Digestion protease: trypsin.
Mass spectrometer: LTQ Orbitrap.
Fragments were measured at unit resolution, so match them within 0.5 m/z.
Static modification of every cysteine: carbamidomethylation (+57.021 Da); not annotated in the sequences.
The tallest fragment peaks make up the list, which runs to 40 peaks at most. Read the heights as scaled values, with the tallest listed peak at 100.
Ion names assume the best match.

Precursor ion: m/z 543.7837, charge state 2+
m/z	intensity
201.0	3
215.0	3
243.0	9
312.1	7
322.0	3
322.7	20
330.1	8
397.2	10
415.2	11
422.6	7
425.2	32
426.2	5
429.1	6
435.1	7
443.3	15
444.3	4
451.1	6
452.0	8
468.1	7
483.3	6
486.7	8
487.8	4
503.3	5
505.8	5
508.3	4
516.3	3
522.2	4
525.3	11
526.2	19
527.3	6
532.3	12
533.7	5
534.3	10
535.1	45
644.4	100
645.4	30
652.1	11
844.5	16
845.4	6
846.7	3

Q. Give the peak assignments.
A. {"322.0": "y2 +M[Oxidation]R", "644.4": "y5 +PPQ", "322.7": "y5(2+)", "844.5": "y7 +SL", "243.0": "b2 +LE", "330.1": "b3 +S", "443.3": "b4 +L", "312.1": "b3-H2O", "425.2": "b4-H2O", "522.2": "b5-H2O", "215.0": "a2", "415.2": "a4", "535.1": "prec-H2O(2+)", "426.2": "b4-H2O M+1", "444.3": "b4 M+1", "645.4": "y5 M+1", "845.4": "y7 M+1"}

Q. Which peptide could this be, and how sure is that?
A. LESLPPQM[Oxidation]R (prob. 95%)

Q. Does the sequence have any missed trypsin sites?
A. No missed sites.

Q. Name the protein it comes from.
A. Protein flightless-1 homolog (Flii, Q9JJ28), residues 163 to 171.

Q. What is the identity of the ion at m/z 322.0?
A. m/z 322.0 is identified as y2, representing the last 2 residues (MR), charge 1+.